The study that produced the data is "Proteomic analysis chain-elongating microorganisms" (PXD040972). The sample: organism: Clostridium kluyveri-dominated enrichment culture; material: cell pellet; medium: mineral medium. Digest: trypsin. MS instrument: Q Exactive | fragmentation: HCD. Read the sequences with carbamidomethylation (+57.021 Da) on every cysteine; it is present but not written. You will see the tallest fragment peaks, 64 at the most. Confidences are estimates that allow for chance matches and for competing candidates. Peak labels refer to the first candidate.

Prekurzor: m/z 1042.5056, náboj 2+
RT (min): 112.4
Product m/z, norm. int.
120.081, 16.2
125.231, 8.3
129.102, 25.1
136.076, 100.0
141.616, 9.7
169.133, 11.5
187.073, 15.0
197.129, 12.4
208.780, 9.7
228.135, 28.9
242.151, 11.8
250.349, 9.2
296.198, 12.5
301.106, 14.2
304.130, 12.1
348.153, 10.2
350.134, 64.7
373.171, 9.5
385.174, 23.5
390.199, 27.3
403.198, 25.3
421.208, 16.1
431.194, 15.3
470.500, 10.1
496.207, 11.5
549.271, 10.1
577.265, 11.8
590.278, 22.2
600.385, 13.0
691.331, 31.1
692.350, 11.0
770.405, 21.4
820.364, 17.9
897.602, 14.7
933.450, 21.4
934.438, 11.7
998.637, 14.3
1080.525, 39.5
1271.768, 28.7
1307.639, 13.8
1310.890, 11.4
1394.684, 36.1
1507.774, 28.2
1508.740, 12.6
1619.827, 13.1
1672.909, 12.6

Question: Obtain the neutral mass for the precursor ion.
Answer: Subtract 1.00728 from the m/z and multiply the result by 2: 2082.997 Da.

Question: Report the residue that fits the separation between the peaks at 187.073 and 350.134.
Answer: Here the gap is 163.061, a match for tyrosine (Y) with its residue mass of 163.063.

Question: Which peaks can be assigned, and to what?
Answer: 390.199 [y3] | 590.278 [y5] | 691.331 [y6] | 820.364 [y7] | 933.450 [y8] | 1080.525 [y9] | 1307.639 [y11] | 1394.684 [y12] | 1507.774 [y13] | 187.073 [b2] | 350.134 [b3] | 577.265 [b5] | 129.102 [y1-H2O] | 373.171 [y3-NH3] | 431.194 [b4-H2O] | 549.271 [a5] | 228.135 [internal VQ] | 242.151 [internal QI] | 120.081 [immonium F] | 136.076 [immonium Y]

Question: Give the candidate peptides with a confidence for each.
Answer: EGYVQISNIFLETAENEK (confidence 90%)

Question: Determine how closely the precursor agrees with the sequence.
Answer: The error is -6.9 ppm, given a calculated m/z of 1042.5128.